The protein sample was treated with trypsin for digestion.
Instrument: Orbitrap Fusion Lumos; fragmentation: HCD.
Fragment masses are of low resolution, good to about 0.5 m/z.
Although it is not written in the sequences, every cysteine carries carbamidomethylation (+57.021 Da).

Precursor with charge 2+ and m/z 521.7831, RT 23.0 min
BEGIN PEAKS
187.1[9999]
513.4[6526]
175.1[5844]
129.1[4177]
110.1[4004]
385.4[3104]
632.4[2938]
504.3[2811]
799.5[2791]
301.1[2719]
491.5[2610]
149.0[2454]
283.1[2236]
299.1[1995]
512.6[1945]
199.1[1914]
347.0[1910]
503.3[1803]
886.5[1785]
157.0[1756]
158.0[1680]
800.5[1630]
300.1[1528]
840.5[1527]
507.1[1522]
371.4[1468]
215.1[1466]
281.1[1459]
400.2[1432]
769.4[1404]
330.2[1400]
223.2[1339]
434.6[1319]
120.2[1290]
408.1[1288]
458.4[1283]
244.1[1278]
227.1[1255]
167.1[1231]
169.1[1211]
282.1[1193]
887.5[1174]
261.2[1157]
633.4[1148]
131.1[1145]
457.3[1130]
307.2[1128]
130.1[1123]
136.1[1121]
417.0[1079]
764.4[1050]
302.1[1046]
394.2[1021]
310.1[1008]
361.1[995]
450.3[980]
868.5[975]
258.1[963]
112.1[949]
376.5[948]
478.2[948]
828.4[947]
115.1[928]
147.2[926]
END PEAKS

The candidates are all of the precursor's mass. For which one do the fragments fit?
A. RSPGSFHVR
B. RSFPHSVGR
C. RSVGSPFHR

A
b and y ions that find a matching peak: 11 for A, 7 for B and 7 for C.

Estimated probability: 99%
Matched peaks:
175.1 → y1
129.1 → a1
110.1 → Imm-H
385.4 → b7 2+
632.4 → b6
799.5 → y7
886.5 → y8
800.5 → y7 isotope
769.4 → b7
120.2 → Imm-F
244.1 → b2
227.1 → b2-NH3
887.5 → y8 isotope
633.4 → b6 isotope
394.2 → y3-NH3
868.5 → b8